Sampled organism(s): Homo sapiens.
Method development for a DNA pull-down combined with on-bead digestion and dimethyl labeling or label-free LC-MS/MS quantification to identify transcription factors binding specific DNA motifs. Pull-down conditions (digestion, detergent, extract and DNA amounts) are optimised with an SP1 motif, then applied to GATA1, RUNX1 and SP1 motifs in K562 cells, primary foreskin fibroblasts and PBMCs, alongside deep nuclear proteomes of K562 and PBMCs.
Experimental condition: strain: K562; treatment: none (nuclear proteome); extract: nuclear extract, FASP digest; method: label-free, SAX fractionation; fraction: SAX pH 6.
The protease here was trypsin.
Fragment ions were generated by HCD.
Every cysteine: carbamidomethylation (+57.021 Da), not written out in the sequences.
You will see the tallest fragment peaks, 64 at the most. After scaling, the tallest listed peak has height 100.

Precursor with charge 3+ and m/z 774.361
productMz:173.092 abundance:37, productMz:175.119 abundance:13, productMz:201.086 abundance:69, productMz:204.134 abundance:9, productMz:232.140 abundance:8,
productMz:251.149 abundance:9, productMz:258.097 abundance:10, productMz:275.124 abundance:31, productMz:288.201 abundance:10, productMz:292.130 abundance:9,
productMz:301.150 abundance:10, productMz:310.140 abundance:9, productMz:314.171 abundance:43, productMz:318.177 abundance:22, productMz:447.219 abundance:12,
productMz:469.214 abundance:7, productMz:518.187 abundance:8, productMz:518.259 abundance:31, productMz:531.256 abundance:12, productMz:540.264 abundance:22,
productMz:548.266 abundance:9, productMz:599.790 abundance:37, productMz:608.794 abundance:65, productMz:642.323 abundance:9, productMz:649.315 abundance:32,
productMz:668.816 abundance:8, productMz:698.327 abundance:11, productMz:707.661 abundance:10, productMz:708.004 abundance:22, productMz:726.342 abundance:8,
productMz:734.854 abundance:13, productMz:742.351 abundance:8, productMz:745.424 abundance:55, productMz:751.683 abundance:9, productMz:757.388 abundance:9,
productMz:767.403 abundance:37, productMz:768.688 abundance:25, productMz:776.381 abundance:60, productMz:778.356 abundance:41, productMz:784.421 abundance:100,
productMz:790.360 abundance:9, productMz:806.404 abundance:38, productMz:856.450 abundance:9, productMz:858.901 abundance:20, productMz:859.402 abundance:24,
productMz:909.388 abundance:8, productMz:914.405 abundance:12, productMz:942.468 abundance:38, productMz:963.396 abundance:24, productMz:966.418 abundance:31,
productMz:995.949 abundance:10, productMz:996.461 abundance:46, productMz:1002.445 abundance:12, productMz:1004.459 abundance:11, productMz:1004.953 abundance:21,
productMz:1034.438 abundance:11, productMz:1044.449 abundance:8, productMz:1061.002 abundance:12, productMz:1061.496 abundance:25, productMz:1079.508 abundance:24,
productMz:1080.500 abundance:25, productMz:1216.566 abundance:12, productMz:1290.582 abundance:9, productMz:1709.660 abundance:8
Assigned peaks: 204.134 y2, 318.177 y3, 447.219 y4, 548.266 y5, 649.315 y6, 778.356 y7, 909.388 y8, 966.418 y9, 790.360 y14(2+), 858.901 y15(2+), 1004.459 y17(2+), 1061.002 y18(2+), 201.086 b2, 314.171 b3, 742.351 b6, 1002.445 b17(2+), 301.150 y3-NH3, 914.405 y16-NH3(2+), 995.949 y17-NH3(2+), 698.327 b12-NH3(2+), 173.092 a2, 768.688 parent-NH3(3+), 859.402 y15(2+)+i, 1004.953 y17(2+)+i, 1061.496 y18(2+)+i
Peptide call: AELYQHLKEENGMETTENGK (prob. 0.99)
Formula: C97H153N27O37S
Calculated monoisotopic mass: 2320.0641 Da
Bonds covered: 12 of 19
From protein: Integrator complex subunit 13 (INTS13, Q9NVM9)
Location: 683-702
Organism: Homo sapiens
Order not fixed by the main ion series: A1-E2, Y4-Q5, L7-N11, G19-K20